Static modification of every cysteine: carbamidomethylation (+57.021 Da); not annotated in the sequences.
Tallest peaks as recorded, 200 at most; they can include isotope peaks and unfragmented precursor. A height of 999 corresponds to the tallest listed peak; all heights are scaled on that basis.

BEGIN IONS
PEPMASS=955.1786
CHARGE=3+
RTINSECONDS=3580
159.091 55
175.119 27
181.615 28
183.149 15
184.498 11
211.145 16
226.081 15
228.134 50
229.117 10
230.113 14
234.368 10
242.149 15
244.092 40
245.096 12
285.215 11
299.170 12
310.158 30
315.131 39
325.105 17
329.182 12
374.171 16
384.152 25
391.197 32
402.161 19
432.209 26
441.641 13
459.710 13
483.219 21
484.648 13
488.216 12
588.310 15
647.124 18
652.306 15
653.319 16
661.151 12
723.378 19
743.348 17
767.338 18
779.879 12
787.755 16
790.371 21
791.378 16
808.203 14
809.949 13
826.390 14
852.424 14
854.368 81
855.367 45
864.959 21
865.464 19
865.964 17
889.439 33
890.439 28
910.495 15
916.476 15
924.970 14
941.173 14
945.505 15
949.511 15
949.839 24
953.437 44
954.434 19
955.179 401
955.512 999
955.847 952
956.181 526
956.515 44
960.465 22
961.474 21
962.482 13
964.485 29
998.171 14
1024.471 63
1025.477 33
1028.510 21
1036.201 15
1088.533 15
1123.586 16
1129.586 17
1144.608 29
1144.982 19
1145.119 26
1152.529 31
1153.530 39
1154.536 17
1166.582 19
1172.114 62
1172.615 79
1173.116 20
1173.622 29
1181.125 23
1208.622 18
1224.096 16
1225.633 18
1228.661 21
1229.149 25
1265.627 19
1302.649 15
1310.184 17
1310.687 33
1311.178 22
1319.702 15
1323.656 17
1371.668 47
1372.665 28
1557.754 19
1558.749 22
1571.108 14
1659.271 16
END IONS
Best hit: VQYLPSWQRALRTEAIVEFVASGSR 0.90
PTMs: none
Elemental formula: C129H203N37O37
Calculated monoisotopic mass: 2862.5141 Da
Precursor mass error: -0.0 ppm
Intensity explained: 67%
Bond coverage: 7 of 24
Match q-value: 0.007
Protein: Staphylococcal nuclease domain-containing protein 1 (Tudor-SN, Q9W0S7)
Location: 525-549
Neutral mass: 2862.514 Da
Order not shown by the fragments: V1-Q2, L4-E14, A15-V17, V20-S24
Peak annotations: 955.51 precursor+++ isotope; 955.85 precursor+++ 2nd isotope; 956.18 precursor+++ 3rd isotope; 955.18 precursor+++; 1172.62 y21-NH3++ isotope; 1172.11 y21-NH3++; 159.09 W immonium; 228.13 b2; 1310.69 y23-NH3++ isotope; 391.20 b3; 1144.61 b19++; 1173.62 y21-NH3++ 3rd isotope; 175.12 y1; 1145.12 b19++ isotope; 949.84 precursor-NH3+++ isotope; 1311.18 y23-NH3++ 2nd isotope; 1228.66 y22-NH3++; 864.96 b14++; 1173.12 y21-NH3++ 2nd isotope; 723.38 y7; 865.46 b14++ isotope; 1310.18 y23-NH3++; 865.96 b14++ 2nd isotope; 1123.59 y20-NH3++; 374.17 b3-NH3; 949.51 precursor-NH3+++; 852.42 y8

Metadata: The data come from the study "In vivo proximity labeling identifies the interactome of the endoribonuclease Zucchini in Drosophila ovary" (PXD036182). Sample organism: Drosophila melanogaster. Experimental condition: material: ovary; extract: streptavidin-enriched biotinylated peptides. The proteins had been digested by trypsin. The instrument in this experiment was Orbitrap Eclipse; ions were fragmented by HCD.